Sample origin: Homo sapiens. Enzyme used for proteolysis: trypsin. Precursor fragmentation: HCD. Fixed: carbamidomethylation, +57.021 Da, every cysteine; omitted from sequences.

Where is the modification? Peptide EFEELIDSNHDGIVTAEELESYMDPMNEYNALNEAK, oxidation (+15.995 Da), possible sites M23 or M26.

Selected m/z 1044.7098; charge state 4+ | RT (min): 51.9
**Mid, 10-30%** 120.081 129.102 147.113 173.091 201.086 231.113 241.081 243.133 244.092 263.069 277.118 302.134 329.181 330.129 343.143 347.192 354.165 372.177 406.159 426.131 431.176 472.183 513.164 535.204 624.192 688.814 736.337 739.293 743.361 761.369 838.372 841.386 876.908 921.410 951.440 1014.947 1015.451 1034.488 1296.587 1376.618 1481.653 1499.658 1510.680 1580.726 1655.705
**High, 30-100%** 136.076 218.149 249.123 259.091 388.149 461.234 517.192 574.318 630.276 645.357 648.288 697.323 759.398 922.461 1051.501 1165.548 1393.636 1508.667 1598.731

EFEELIDSNHDGIVTAEELESYM(ox)DPMNEYNALNEAK, modified at M23. Compatible with y12(2+) at 697.323, y12 at 1393.636 and y13 at 1508.667: M23. Not compatible: M26.

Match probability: 99%
Annotation:
m/z 120.081: immonium F
m/z 129.102: y1-H2O
m/z 136.076: immonium Y
m/z 147.113: y1
m/z 173.091: internal-TA
m/z 201.086: internal-AE
m/z 218.149: y2
m/z 241.081: internal-EE-H2O
m/z 243.133: internal-EL
m/z 244.092: internal-NE
m/z 249.123: a2
m/z 259.091: internal-EE
m/z 263.069: internal-M(ox)D
m/z 277.118: b2
m/z 302.134: internal-TAE
m/z 329.181: y3-H2O
m/z 330.129: internal-AEE
m/z 343.143: internal-PMN
m/z 347.192: y3
m/z 354.165: internal-EEL-H2O
m/z 372.177: internal-EEL
m/z 388.149: b3-H2O
m/z 406.159: b3
m/z 426.131: internal-YM(ox)D
m/z 431.176: internal-TAEE
m/z 461.234: y4
m/z 472.183: internal-PMNE
m/z 513.164: internal-SYM(ox)D
m/z 517.192: b4-H2O
m/z 535.204: b4
m/z 574.318: y5
m/z 630.276: b5-H2O
m/z 645.357: y6
m/z 648.288: b5
m/z 688.814: y12-NH3(2+)
m/z 697.323: y12(2+)
m/z 743.361: b6-H2O
m/z 759.398: y7
m/z 761.369: b6
m/z 841.386: b15-H2O(2+)
m/z 876.908: b16-H2O(2+)
m/z 922.461: y8
m/z 1014.947: b18(2+)
m/z 1015.451: b18(2+) isotope
m/z 1051.501: y9
m/z 1165.548: y10
m/z 1296.587: y11
m/z 1376.618: y12-NH3
m/z 1393.636: y12
m/z 1481.653: y26(2+)
m/z 1499.658: b13
m/z 1508.667: y13
m/z 1580.726: b14-H2O
m/z 1598.731: b14
m/z 1655.705: y14